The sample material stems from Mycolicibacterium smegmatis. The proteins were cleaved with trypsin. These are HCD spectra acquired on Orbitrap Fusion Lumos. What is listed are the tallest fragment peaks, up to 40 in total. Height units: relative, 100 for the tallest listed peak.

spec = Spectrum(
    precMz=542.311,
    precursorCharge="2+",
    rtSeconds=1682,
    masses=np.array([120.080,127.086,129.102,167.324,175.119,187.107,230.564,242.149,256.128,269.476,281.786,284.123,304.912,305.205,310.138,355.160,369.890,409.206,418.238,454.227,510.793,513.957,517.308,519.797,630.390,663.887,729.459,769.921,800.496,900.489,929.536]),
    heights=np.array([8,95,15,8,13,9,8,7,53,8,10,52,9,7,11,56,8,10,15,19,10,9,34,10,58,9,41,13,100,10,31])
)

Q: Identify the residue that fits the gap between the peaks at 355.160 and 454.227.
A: Subtraction gives 99.067, which matches the residue mass of valine (V) (99.068).

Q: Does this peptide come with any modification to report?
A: Yes; carbamidomethylation on the N-terminus.

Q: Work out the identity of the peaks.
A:
175.119 y1
418.238 y4
517.308 y5
630.390 y6
729.459 y7
800.496 y8
929.536 y9
284.123 b2
355.160 b3
454.227 b4
127.086 a1
256.128 a2

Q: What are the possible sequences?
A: (+57.02)-PEAVIVATAR
Match confidence: highly likely
Runners-up: none found